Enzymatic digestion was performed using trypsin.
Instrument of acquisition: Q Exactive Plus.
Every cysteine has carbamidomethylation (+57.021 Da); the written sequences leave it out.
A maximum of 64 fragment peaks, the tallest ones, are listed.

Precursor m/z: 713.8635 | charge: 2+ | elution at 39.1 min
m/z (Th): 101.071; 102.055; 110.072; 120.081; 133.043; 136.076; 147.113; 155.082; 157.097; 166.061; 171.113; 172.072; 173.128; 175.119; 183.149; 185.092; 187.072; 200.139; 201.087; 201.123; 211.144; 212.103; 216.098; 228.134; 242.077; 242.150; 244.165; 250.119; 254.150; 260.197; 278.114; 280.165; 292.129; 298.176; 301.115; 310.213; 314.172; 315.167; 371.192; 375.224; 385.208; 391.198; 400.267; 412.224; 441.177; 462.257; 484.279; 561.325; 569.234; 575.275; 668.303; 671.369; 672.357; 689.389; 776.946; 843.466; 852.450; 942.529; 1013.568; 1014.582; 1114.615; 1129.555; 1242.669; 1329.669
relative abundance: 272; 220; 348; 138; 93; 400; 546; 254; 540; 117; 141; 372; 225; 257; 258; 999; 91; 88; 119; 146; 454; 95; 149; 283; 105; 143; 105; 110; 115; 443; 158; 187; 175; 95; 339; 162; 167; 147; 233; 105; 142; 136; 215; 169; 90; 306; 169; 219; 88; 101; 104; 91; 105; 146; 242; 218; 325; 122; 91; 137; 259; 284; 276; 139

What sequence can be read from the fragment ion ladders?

Since the precursor at m/z 713.8635 has charge 2+, its neutral mass is 1425.712 Da.

Reading the y ions from the C-terminus, with water plus a proton (19.018) as the start:
y1 147.113: +128.095 = K
y2 260.197: +113.084 = L/I
y3 375.224: +115.027 = D
y4 462.257: +87.033 = S
y5 561.325: +99.068 = V
y6 689.389: +128.064 = Q
y7 852.450: +163.061 = Y
y9 1129.555: +277.105 = a gap consistent with N + Y
y11 1329.669: +200.114 = a gap consistent with L/I + S, or T + V
Going from the last y ion to the whole peptide (MH+): 97.05 = P

b fragments, read from the N-terminus, starting with one proton (1.007):
b2 185.092: +184.085 = a gap consistent with P + S
b3 298.176: +113.084 = L/I
b4 412.224: +114.048 = N

b 185.092 plus y 1329.669 differs from the neutral mass plus two protons by 87.03 = S
b 412.224 plus y 852.450 differs from the neutral mass plus two protons by 163.05 = Y

For the matched peptide, PSINYYQVSDIK, the calculated mass is 1425.714 Da. The ladders do not distinguish L from I.

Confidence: high, 99%
Explained peaks: 147.113 y1 | 260.197 y2 | 375.224 y3 | 462.257 y4 | 561.325 y5 | 689.389 y6 | 852.450 y7 | 1129.555 y9 | 1329.669 y11 | 185.092 b2 | 298.176 b3 | 412.224 b4 | 671.369 y6-H2O | 672.357 y6-NH3 | 280.165 b3-H2O | 157.097 a2 | 315.167 internal-SIN | 391.198 internal-INY | 441.177 internal-NYY | 569.234 internal-NYYQ | 101.071 imm(Q) | 136.076 imm(Y)